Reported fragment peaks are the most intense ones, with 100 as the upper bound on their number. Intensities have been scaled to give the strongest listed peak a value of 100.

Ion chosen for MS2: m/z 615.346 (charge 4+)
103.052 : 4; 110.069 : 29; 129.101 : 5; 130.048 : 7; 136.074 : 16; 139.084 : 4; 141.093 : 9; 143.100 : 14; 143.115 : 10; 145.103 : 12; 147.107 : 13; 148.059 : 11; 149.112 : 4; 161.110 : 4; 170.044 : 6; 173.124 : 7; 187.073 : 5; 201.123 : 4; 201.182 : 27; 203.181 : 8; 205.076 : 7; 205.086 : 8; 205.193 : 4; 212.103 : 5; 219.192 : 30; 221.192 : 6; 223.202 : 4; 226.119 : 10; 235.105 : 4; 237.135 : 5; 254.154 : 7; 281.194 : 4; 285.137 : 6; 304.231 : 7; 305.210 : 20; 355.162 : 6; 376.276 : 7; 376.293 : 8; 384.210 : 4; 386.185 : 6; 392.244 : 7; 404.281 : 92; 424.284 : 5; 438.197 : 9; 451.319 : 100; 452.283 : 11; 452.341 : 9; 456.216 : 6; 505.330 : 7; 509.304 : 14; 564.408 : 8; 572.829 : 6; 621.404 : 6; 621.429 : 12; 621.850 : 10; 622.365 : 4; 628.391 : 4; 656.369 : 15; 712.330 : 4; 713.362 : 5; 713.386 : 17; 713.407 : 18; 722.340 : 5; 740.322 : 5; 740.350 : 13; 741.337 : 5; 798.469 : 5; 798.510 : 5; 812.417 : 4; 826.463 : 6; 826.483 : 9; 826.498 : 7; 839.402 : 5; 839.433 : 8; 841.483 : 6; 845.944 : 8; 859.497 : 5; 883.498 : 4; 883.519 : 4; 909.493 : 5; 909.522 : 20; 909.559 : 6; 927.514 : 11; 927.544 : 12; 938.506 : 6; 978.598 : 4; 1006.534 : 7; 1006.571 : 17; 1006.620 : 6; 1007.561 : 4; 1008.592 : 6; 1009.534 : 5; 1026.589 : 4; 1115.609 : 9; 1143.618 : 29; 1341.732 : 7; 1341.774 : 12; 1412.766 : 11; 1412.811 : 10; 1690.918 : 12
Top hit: [iTRAQ8plex]-VPQETFHVVAYDFGIK[iTRAQ8plex]
Assignment confidence: 0.99
Not ruled out: none
Modified residues: an iTRAQ 8-plex tag on the N-terminus and an iTRAQ 8-plex tag on K16 | Monoisotopic mass: 2457.3518 Da | Intensity explained: 35% | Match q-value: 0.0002 | Taxon: Arachis hypogaea | Neutral mass: 2457.355 Da | Order not shown by the fragments: P2-T5
Matched peaks: 451.319 y1, 404.281 b1, 110.069 Imm-H, 1143.618 b7, 136.074 Imm-Y, 621.429 y3, 1412.766 b10, 621.850 b8++, 376.293 a1, 845.944 b12++, 564.408 y2, 1341.732 b9, 1006.534 b6, 841.483 b5-H2O, 355.162 int. PQE, 386.185 int. TFH, 859.497 b5, 883.519 y5

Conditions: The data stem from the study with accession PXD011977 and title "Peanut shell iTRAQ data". Biological source: Arachis hypogaea. Protease for the digest: trypsin. For these measurements the instrument was TripleTOF 5600.